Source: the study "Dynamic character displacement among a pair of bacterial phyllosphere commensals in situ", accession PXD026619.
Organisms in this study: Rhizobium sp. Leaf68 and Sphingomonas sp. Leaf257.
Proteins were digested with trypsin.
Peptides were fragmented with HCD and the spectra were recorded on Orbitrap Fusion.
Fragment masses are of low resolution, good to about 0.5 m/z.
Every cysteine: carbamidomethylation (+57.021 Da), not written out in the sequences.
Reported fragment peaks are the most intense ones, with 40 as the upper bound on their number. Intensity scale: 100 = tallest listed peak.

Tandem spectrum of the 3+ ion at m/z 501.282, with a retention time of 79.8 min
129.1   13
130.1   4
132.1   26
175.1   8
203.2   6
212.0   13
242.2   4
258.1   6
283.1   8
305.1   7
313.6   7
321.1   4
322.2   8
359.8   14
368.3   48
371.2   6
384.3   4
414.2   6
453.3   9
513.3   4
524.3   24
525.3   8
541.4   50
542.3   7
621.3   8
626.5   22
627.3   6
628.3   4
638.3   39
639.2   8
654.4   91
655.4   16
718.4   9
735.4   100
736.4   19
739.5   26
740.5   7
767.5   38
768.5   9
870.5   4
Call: GRVVELLPNAMFR
Probability: 99%
Chemical formula: C67H112N20O17S
Theoretical neutral mass: 1500.8235 Da
Explained intensity: 77%
Bonds covered: 8 of 12
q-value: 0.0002
Peak identities: {"y1": 175.1, "y2": 322.2, "y3": 453.3, "y4": 524.3, "y5": 638.3, "y6": 735.4, "y6^2": 368.3, "b5": 541.4, "b6": 654.4, "b7": 767.5, "y2-NH3": 305.1, "y5-NH3": 621.3, "a6": 626.5, "a7": 739.5, "b5 M+1": 542.3, "y5 M+1": 639.2, "b6 M+1": 655.4, "y6 M+1": 736.4, "b7 M+1": 768.5}